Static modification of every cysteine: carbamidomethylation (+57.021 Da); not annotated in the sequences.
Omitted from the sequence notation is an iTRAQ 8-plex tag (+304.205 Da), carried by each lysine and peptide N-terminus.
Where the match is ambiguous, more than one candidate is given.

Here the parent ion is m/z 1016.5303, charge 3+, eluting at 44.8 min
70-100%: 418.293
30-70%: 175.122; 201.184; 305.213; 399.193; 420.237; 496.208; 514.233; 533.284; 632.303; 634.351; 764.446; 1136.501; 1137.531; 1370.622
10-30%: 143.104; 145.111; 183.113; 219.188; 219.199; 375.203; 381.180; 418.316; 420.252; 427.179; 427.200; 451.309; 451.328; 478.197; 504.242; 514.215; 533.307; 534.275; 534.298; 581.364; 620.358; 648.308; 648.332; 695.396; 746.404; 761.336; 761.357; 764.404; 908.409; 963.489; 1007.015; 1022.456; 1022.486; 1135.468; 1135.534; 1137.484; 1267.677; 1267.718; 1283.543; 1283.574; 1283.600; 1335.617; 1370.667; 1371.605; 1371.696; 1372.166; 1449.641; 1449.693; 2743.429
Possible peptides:
1) DSLGSPIAYFYFDPYSRPSEK (90%)
PTMs: only the fixed ones | Calculated mass: 3046.5538 Da | Precursor mass error: +5.0 ppm | Share of listed intensity explained: 13% | Bond coverage: 6 of 20 | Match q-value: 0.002 | Protein: oligopeptidase A (Ahy_B03g062882, A0A444ZVN8) | Residues: 446-466 | Precursor neutral mass: 3046.569 Da
Marked peaks: 305.213 (tag ion); 420.237 (b1); 451.309 (y1); 620.358 (b3); 634.351 (y8++); 746.404 (b5-H2O); 764.404 (b5); 764.446 (y4); 1267.677 (y8)

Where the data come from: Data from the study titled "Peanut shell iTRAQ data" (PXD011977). Species: Arachis hypogaea. Experimental condition: run type: fraction series; material: shell; extract: high-pH reversed-phase peptide fraction; itraq channels: mixed treatment conditions. Digestion protease: trypsin. Recorded on TripleTOF 5600.